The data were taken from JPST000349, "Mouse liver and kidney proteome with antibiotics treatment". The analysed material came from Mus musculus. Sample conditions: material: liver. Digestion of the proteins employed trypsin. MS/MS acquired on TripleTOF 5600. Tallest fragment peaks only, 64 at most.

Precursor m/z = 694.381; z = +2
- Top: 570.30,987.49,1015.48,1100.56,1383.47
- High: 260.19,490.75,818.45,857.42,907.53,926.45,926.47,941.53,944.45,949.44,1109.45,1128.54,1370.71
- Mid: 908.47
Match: RAVAGDASESALLK
Confidence: 90%
Elemental formula: C58H102N18O21; Intensity explained: 63%; Cleavages seen: 5 of 13; Protein match: Sodium/potassium-transporting ATPase subunit alpha-1 (Atp1a1, Q8VDN2); Residues: 445-458; Measured neutral mass: 1386.747 Da; Residues whose order the peaks leave open: R1-D6, A7-E9, L13-K14
Matched peaks: b11 (1015.48); a11 (987.49); b6 (570.30); a12 (1100.56); b12 (1128.54); y2 (260.19); b9 (857.42); b10 (944.45); y8 (818.45)